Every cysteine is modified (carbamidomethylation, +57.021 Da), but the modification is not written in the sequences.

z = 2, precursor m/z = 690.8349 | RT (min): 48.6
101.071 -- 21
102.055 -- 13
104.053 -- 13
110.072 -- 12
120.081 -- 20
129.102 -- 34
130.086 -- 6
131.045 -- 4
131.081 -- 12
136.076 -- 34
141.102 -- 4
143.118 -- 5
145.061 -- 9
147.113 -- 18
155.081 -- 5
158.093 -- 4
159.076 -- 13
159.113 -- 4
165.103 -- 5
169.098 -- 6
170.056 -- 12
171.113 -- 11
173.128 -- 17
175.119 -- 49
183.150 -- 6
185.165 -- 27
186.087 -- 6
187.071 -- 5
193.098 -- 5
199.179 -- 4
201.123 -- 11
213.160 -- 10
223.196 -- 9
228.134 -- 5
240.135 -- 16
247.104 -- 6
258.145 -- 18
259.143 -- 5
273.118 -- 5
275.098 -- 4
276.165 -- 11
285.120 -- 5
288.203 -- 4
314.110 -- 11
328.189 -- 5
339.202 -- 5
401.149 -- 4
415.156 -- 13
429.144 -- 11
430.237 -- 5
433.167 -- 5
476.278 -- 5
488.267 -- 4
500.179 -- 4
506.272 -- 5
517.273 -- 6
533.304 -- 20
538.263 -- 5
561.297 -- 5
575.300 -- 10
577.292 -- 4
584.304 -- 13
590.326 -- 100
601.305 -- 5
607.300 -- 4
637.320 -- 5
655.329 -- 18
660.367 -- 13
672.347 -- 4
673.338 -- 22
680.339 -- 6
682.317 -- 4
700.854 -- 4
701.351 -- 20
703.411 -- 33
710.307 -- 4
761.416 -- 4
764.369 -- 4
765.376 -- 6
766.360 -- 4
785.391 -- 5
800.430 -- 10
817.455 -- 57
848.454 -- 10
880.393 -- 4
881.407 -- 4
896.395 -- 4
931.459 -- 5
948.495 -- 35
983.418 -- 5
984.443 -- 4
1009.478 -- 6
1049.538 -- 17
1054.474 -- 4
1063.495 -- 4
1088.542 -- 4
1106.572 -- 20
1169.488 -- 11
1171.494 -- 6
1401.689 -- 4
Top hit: (carb)-SGSGTMNLGGSLTR
Reliability: 90%
Other contenders: n/a
Calculated mass: 1379.6463 Da | Precursor mass error: +6.5 ppm | Backbone bonds with an ion: 11 of 13 | Protein: F-actin-capping protein subunit beta (CAPZB, P47756) | Residues: 182-195 | Observed mass: 1379.655 Da | Order taken from the database: G2-S3, S11-L12
Fragment assignments:
y6: 590.326
y8: 817.455
y1: 175.119
y9: 948.495
y7: 703.411
y11: 1106.572
y5: 533.304
int. GSL: 258.145
int. SL-CO: 173.128
y10: 1049.538
int. GSL-H2O: 240.135
int. GT: 159.076
immonium M: 104.053
b5-H2O: 415.156
int. GT-CO: 131.081
b2-H2O: 170.056
b4-H2O: 314.110
int. LG: 171.113
int. SL: 201.123
y2: 276.165
y8-NH3: 800.430
int. GS: 145.061
a3: 247.104
b5: 433.167
y9-NH3: 931.459
y4: 476.278
int. NL: 228.134
int. LG-CO: 143.118
y2-NH3: 259.143
b1: 131.045
precursor-NH3++: 682.317
b3: 275.098
y1-NH3: 158.093
y11-H2O: 1088.542

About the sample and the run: The origin of the sample is Homo sapiens. Recorded for this sample: material: liver tissue; method: LC-MS/MS, Q Exactive HF. Digestion protease: trypsin. Method used for fragmentation: HCD.